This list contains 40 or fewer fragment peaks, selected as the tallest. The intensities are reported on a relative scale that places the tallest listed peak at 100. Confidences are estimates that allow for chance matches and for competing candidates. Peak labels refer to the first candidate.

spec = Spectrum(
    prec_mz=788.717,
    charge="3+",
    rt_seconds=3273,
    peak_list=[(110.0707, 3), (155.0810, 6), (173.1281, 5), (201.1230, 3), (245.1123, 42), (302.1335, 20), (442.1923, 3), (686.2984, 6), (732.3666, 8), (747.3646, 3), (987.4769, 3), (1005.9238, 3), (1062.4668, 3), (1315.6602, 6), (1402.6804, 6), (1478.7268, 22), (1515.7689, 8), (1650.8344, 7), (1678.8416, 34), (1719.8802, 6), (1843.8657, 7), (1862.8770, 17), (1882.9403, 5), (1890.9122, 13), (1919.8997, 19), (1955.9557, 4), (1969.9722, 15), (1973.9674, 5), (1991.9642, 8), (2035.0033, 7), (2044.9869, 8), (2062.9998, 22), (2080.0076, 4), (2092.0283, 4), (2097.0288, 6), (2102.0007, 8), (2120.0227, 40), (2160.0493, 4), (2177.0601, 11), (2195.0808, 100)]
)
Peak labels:
y2 245.1123
y3 302.1335
y7 686.2984
b2 201.1230
b12 1402.6804
b13 1515.7689
b14 1678.8416
b16 1890.9122
b17 1991.9642
b18 2062.9998
b19 2120.0227
b17-H2O 1973.9674
b17-H2O++ 987.4769
b18-H2O 2044.9869
b19-H2O 2102.0007
a2 173.1281
a14 1650.8344
a18 2035.0033
a19 2092.0283
int. GP 155.0810
int. PDTAG 442.1923
Best candidate: TVPRKSDLFQDDLYPDTAGPE
Posterior probability: 0.90
PTMs: none
Bonds covered: 8 of 20
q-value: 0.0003
From protein: Coronin (CORO1C, A0AAA9SY31)
Location: 388-408
Neutral mass: 2363.129 Da
Residues the ladder does not order: T1-V2, P3-D12, P15-D16, P20-E21

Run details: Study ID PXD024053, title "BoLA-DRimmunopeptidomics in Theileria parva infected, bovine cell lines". Sample origin: Bos taurus. Take into account that no protease digestion was applied to these peptides.